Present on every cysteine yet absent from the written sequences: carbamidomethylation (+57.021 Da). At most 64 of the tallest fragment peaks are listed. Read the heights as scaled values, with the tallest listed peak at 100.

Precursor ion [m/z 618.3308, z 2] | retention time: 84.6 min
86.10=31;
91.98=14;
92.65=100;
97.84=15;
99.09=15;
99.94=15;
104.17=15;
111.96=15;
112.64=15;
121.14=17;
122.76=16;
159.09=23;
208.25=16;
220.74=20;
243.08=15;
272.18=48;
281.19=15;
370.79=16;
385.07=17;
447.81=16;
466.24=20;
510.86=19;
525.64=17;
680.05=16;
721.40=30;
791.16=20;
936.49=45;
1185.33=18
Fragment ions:
466.24 y4
721.40 y7
936.49 y9
272.18 a2
86.10 imm. L/I
159.09 imm. W
ID: WIQSGVVSFGR (prob. 90%)
Mods: none; Formula: C57H86N16O15; Calculated mass: 1234.6459 Da; Precursor mass error: +1.0 ppm; Intensity explained: 31%; Stretches of unproven order: W1-I2, Q3-S4, G5-V7, S8-R11

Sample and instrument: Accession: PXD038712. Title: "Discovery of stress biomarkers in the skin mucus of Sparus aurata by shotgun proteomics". Source species: Sparus aurata. Experimental condition: material: skin mucus; treatment: hypoxia. Protease: trypsin. Instrument | Q Exactive.